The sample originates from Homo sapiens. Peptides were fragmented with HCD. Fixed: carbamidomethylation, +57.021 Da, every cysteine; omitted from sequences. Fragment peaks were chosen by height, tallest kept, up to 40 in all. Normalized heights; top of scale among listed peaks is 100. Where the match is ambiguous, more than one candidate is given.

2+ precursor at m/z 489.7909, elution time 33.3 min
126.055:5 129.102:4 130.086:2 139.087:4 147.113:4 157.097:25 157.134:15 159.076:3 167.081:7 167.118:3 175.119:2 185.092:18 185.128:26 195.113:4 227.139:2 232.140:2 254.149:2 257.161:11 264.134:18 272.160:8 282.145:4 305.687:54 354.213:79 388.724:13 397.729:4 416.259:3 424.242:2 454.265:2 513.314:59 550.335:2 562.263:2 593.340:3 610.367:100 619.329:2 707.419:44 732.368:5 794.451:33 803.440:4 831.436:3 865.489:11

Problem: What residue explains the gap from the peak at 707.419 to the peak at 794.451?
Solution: Gap: 87.032 | Match: serine (S) | Residue mass: 87.032

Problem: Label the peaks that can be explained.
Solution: 610.37 is y6, 354.21 is y7^2, 513.31 is y5, 305.69 is y6^2, 707.42 is y7, 794.45 is y8, 185.13 is b2, 157.10 is internal-SP-28, 264.13 is internal-SPP-18, 185.09 is internal-SP, 157.13 is a2, 388.72 is y8-18^2, 257.16 is y5^2, 865.49 is y9, 272.16 is b3, 167.08 is internal-SP-18, 195.11 is internal-PP, 397.73 is y8^2, 282.15 is internal-SPP, 159.08 is internal-AS, 416.26 is y4, 593.34 is y6-17, 167.12 is b2-18, 424.24 is y9-18^2, 175.12 is y1, 232.14 is y2, 254.15 is b3-18

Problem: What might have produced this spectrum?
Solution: LASPPPALGR
Confidence in the match: very strong

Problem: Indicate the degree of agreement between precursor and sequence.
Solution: That is an error of +1.5 ppm, since the calculated m/z is 489.7902.

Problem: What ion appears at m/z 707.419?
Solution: The annotation at m/z 707.419 is y7, which stands for the last 7 residues (PPPALGR), charge 1+.

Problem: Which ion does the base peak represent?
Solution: m/z 610.367 = y6; the last 6 residues (PPALGR), charge 1+.